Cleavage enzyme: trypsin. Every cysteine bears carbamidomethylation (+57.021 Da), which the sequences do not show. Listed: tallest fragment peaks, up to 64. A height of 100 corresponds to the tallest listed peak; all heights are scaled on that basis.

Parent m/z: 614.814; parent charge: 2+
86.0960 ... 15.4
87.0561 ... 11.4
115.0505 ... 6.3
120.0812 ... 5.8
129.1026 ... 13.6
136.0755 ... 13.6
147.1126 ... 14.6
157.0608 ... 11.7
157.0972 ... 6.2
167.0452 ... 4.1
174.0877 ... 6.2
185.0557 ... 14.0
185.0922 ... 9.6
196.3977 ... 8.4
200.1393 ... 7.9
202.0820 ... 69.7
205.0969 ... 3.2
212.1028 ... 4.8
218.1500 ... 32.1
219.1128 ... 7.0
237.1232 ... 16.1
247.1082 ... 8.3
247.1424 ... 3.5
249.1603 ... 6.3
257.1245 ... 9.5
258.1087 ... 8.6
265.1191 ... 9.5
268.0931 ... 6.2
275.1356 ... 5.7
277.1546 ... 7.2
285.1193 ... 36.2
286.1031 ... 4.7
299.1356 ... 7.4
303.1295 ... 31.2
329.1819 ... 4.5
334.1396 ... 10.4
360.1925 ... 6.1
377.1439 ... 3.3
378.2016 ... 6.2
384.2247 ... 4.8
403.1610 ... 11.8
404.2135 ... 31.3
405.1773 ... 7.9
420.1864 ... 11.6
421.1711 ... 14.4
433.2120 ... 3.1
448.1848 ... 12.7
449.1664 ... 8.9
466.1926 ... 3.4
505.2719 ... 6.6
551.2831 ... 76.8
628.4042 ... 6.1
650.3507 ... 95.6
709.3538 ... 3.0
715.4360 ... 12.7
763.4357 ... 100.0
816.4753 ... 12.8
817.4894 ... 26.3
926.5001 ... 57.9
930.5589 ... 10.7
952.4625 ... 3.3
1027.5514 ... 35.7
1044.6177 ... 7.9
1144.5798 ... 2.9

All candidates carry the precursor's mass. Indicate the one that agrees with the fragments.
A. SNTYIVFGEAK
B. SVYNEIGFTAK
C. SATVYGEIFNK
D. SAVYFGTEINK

A.

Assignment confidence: very high
Ion assignments: 86.0960 -> L/I immonium; 87.0561 -> N immonium; 120.0812 -> F immonium; 129.1026 -> y1-H2O; 136.0755 -> Y immonium; 147.1126 -> y1; 174.0877 -> a2; 185.0557 -> b2-NH3; 200.1393 -> y2-H2O; 202.0820 -> b2; 205.0969 -> int FG; 218.1500 -> y2; 237.1232 -> int TY-CO; 247.1082 -> int TY-H2O; 247.1424 -> int VF; 249.1603 -> int YI-CO; 258.1087 -> int GEA; 265.1191 -> int TY; 275.1356 -> a3; 277.1546 -> int YI; 285.1193 -> b3-H2O; 286.1031 -> b3-NH3; 303.1295 -> b3; 329.1819 -> y3-H2O; 334.1396 -> int FGE; 360.1925 -> int TYI-H2O; 378.2016 -> int TYI; 404.2135 -> y4; 405.1773 -> int FGEA; 448.1848 -> b4-H2O; 449.1664 -> b4-NH3; 466.1926 -> b4; 505.2719 -> y9-H2O(2+); 551.2831 -> y5; 650.3507 -> y6; 763.4357 -> y7; 926.5001 -> y8; 1027.5514 -> y9